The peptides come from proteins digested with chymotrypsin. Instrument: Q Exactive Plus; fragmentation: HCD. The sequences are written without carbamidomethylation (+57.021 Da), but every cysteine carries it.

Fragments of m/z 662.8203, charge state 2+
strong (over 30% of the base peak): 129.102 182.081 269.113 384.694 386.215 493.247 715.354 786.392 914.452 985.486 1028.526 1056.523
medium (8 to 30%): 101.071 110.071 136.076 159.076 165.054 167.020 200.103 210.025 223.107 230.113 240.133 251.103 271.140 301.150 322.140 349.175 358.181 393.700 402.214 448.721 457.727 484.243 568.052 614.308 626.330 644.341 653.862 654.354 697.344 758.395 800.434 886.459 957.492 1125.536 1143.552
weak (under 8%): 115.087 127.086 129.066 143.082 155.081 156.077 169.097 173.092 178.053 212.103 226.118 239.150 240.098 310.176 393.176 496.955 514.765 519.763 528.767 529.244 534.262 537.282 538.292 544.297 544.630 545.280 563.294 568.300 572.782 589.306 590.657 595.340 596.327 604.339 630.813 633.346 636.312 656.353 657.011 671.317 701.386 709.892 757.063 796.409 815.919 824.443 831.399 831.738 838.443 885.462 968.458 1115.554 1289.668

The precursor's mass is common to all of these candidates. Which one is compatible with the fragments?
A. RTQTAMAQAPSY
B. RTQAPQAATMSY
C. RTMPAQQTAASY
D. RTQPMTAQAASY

Selected: D, RTQPMTAQAASY. Ion types: b and y; matched: 6 for A, 7 for B, 9 for C and 15 for D.

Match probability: 99%
Annotated peaks: 101.07 Imm-Q, 115.09 int. AA-CO, 136.08 Imm-Y, 143.08 int. AA, 155.08 int. TA-H2O, 159.08 int. AS, 173.09 int. TA, 182.08 y1, 200.10 int. AQ, 212.10 int. TQ-H2O, 226.12 int. QP, 230.11 int. TQ, 251.10 y2-H2O, 269.11 y2, 271.14 int. AQA, 301.15 int. TAQ, 322.14 y3-H2O, 349.18 b6-H2O^2+, 358.18 b6^2+, 384.69 b7-H2O^2+, 386.22 b3, 393.18 y4-H2O, 393.70 b7^2+, 448.72 b8-H2O^2+, 457.73 b8^2+, 484.24 b9-H2O^2+, 493.25 b9^2+, 519.76 b10-H2O^2+, 528.77 b10^2+, 529.24 int. PMTAQ, 614.31 b5, 697.34 b6-H2O, 715.35 b6, 758.40 a7, 786.39 b7, 886.46 a8, 914.45 b8, 957.49 a9, 968.46 b9-NH3, 985.49 b9, 1028.53 a10, 1056.52 b10, 1115.55 a11, 1125.54 b11-H2O, 1143.55 b11